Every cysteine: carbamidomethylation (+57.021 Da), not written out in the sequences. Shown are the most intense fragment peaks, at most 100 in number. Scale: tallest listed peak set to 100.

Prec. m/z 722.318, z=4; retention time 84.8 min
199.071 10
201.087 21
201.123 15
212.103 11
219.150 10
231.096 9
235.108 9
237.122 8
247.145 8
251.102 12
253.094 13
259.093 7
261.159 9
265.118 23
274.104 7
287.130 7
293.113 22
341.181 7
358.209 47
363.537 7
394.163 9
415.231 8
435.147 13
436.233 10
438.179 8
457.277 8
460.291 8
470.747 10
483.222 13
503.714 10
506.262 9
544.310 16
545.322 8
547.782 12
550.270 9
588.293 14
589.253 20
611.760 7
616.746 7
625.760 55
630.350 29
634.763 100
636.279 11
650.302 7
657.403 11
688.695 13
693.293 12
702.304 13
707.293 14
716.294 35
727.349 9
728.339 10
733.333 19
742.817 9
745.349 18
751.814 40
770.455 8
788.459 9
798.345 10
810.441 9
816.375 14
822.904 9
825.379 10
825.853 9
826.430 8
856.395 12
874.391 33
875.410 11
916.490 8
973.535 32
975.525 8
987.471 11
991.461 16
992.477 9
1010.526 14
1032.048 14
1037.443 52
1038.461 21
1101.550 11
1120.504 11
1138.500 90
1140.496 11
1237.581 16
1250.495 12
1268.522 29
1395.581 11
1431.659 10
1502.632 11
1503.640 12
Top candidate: ELHHSETN[+0.9840]GFDYAFVTYERPASGEE
P(correct): 80%
Precursor neutral mass: 2885.243 Da
Peak assignments:
m/z 201.123: internal VT
m/z 219.150: internal FV-CO
m/z 231.096: internal ET
m/z 235.108: internal YA
m/z 237.122: internal TY-CO
m/z 247.145: internal FV
m/z 259.093: y(2)-H2O
m/z 265.118: internal TY
m/z 274.104: internal TN[+0.9840]G
m/z 293.113: internal YE
m/z 394.163: internal TYE
m/z 503.714: b(9)^2+
m/z 589.253: y(6)
m/z 625.760: b(11)-H2O^2+
m/z 634.763: b(11)^2+
m/z 707.293: b(12)-H2O^2+
m/z 716.294: b(12)^2+
m/z 727.349: y(7)-H2O
m/z 728.339: y(13)^2+
m/z 733.333: b(6)
m/z 742.817: b(13)-H2O^2+
m/z 745.349: y(7)
m/z 751.814: b(13)^2+
m/z 816.375: b(7)-H2O
m/z 856.395: y(8)-H2O
m/z 874.391: y(8)
m/z 1037.443: y(9)
m/z 1120.504: y(10)-H2O
m/z 1138.500: y(10)
m/z 1140.496: b(19)-H2O^2+
m/z 1237.581: y(11)
m/z 1250.495: b(11)-H2O
m/z 1268.522: b(11)
m/z 1502.632: b(13)
m/z 1503.640: b(13) 13C

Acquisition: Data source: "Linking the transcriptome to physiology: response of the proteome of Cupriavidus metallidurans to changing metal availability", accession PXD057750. The sample derives from Cupriavidus metallidurans CH34. Sample details: medium: Tris-buffered mineral salt medium with sodium gluconate. Digestion protease: trypsin. The measurements used Orbitrap Exploris 480 as the mass spectrometer and HCD for fragmentation.